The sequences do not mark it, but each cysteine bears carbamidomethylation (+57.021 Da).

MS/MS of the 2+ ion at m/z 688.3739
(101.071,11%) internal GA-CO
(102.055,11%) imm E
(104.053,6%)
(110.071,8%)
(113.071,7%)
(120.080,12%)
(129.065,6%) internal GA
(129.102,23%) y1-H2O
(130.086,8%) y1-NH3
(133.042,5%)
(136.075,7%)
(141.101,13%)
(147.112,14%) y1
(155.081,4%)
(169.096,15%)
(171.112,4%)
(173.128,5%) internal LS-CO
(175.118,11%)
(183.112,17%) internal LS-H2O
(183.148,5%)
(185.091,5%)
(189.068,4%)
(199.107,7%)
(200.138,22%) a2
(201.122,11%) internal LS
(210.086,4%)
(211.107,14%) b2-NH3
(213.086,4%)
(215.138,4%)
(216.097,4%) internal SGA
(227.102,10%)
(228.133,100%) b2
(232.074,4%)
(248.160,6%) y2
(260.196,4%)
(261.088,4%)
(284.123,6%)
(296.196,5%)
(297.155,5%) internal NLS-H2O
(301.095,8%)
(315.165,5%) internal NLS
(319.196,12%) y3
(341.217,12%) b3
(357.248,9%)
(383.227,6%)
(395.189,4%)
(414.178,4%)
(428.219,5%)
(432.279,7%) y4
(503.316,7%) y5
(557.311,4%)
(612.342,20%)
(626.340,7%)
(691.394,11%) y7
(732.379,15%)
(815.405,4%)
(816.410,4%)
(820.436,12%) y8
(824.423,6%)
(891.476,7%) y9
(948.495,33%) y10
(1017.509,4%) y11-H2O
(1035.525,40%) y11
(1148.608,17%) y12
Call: INLSGAESTALATK - secure
Molecular formula: C58H102N16O22
Precursor mass error: -1.6 ppm
From protein: Nuclear pore complex protein Nup214 (nup214, A0A671VCC1)
Taxon: Sparus aurata
Measured neutral mass: 1374.733 Da
Order not shown by the fragments: I1-N2, S8-T9

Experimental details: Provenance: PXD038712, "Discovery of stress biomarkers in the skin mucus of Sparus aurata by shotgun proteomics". The sample was sourced from Sparus aurata. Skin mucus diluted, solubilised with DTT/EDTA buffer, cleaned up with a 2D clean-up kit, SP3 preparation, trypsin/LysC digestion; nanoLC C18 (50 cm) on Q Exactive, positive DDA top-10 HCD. The proteins underwent trypsin digestion. Instrument = Q Exactive.